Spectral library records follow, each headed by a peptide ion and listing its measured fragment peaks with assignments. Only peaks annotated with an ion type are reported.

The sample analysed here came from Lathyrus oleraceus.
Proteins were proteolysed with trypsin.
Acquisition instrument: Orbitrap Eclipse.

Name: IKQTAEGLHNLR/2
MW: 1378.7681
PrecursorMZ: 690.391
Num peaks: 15
129.113 13 R immonium
175.119 70 y1
242.187 26 b2
370.244 31 b3
539.308 23 y4
560.798 35 y10-18^2
561.293 54 y10-17^2
569.803 16 y10^2
633.850 52 y11^2
709.414 49 y6
838.453 44 y7
909.493 50 y8
1010.539 100 y9
1121.570 22 y10-17
1138.600 71 y10
Confidence: secure, 99%

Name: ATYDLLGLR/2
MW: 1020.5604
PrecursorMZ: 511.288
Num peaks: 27
86.096 34 L/I immonium
136.075 82 Y immonium
143.117 13 int. LG-28
145.097 32 a2
155.081 8 b2-18
158.091 6 y1-17
171.112 3 int. LG
173.091 19 b2
175.118 26 y1
237.123 22 int. TY-28
247.106 4 int. TY-18
251.102 6 int. YD-28
265.118 3 int. TY
279.097 17 int. YD
288.201 4 y2
318.144 6 b3-18
328.198 7 y3-17
345.224 42 y3
380.144 9 int. TYD
392.182 8 int. YDL
441.282 4 y4-17
451.181 6 b4
458.308 56 y4
571.392 73 y5
686.419 95 y6
849.482 100 y7
950.534 5 y8
Confidence: secure, 99%